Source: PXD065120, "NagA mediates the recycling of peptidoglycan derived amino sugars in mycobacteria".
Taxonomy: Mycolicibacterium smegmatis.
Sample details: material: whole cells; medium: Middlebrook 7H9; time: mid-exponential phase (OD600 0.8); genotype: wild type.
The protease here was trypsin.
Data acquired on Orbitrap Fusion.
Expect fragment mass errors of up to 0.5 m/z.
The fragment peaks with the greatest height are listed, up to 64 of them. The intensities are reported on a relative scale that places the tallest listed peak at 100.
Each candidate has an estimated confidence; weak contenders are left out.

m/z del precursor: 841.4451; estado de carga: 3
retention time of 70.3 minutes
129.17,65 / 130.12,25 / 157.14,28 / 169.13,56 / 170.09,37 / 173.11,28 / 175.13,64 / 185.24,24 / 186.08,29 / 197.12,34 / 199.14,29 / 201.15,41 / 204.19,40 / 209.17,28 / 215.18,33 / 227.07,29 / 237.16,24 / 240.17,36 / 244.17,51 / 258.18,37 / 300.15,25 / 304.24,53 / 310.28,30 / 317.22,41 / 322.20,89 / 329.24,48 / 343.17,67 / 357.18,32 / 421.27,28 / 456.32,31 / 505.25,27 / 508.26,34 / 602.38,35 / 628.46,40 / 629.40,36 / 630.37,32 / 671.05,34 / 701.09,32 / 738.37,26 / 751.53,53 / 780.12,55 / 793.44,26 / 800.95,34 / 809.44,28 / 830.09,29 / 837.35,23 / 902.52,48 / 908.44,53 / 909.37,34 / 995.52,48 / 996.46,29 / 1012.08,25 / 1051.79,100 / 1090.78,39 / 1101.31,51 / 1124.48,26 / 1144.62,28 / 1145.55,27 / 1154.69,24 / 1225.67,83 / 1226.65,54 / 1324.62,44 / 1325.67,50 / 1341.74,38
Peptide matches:
  ALHVDDSALVTGVNDRVQLSDLGK: very strong
Modifications: none
Formula: C107H180N32O38
Cleavages seen: 10 of 23
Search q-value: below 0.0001
Precursor neutral mass: 2521.313 Da
Peak annotations: 204.19 = y2+, 317.22 = y3+, 701.09 = y13++, 751.53 = y14++, 800.95 = y15++, 1051.79 = y20++, 1101.31 = y21++, 780.12 = y22+++, 185.24 = b2+, 322.20 = b3+, 421.27 = b4+, 738.37 = b7+, 809.44 = b8+, 129.17 = y1-H2O+, 186.08 = y2-H2O+, 300.15 = y3-NH3+, 157.14 = a2+